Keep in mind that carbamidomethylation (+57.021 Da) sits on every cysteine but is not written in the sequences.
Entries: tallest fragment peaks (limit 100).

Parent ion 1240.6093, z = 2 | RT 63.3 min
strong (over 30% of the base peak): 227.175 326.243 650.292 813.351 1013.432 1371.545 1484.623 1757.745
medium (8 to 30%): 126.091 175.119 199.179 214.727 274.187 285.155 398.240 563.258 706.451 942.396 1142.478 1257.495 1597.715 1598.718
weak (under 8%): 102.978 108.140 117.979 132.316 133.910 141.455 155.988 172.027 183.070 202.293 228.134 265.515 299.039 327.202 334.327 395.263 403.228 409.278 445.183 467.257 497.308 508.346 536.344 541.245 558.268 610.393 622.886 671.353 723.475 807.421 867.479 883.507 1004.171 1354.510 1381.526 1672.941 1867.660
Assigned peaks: [(126.091, "imm K(ac)-NH3"), (175.119, "y1"), (199.179, "a2"), (227.175, "b2"), (228.134, "internal IN"), (274.187, "y2"), (285.155, "internal NK[+42.0106]"), (326.243, "b3"), (327.202, "internal VIN"), (398.240, "internal INK[+42.0106]"), (403.228, "y3"), (445.183, "internal NK[+42.0106]C"), (497.308, "internal VINK[+42.0106]"), (536.344, "b5-NH3"), (558.268, "internal INK[+42.0106]C"), (563.258, "y4"), (650.292, "y5"), (706.451, "b6-NH3"), (723.475, "b6"), (813.351, "y6"), (883.507, "b7"), (942.396, "y7"), (1013.432, "y8"), (1142.478, "y9"), (1257.495, "y10"), (1354.510, "y11-NH3"), (1371.545, "y11"), (1484.623, "y12"), (1597.715, "y13"), (1598.718, "y13 iso1"), (1757.745, "y14")]
Likeliest peptide: ILVINK[+42.0106]CLLNDEAEYSCEVR
Estimated confidence: almost certain
Bonds covered: 16 of 19; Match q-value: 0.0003; Protein match: Titin (Ttn, A2ASS6); Organism: Mus musculus; Neutral mass: 2479.204 Da; Residues whose order the peaks leave open: I4-K6

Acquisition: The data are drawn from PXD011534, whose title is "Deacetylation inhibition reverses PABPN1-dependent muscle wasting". The material is from Mus musculus. The study asks how reduced PABPN1 levels cause muscle wasting by comparing proteome and acetylome of mouse muscles expressing shRNA against PABPN1 with control muscles. Acetylated peptides were enriched with anti-acetyl-lysine beads and analysed alongside total proteomes. Sample conditions: genotype: PABPN1 knockdown (shRNA); extract: acetyl-lysine peptide enrichment. Digest: trypsin. What were the spectra measured on? Q Exactive.